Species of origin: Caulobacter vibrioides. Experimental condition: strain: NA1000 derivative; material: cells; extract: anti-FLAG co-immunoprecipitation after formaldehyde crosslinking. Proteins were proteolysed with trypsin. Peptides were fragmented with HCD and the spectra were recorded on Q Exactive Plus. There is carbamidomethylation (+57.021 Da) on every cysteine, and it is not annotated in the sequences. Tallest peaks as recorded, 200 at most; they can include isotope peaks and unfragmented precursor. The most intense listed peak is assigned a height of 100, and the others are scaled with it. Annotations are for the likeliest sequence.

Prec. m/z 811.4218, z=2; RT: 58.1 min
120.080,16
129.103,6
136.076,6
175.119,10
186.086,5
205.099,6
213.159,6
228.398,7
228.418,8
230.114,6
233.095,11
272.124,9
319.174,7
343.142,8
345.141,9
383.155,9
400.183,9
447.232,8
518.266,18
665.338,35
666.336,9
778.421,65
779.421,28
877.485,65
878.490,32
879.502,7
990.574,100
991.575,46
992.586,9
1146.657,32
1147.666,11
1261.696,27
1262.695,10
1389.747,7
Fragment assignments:
120.08 Imm-F
175.12 y1
186.09 int(QG)
205.10 a2
213.16 int(VL)
230.11 int(TQ)
233.10 b2
272.12 int(DGV)
319.17 y3
343.14 b3-H2O
345.14 int(TQD)
400.18 int(QDGV)
447.23 y4
518.27 y5
665.34 y6
666.34 y6 M+1
778.42 y7
779.42 y7 M+1
877.49 y8
878.49 y8 M+1
990.57 y9
991.58 y9 M+1
992.59 y9 M+2
1146.66 y11
1147.67 y11 M+1
1261.70 y12
1262.70 y12 M+1
1389.75 y13
Call: MTQDGVLVLFAQGSR - 99%
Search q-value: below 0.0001; Protein match: Peptidyl-tRNA hydrolase family protein ArfB (arfB, A0A0H3C7J9); Residues: 68-82; Organism: Caulobacter vibrioides; Measured neutral mass: 1620.829 Da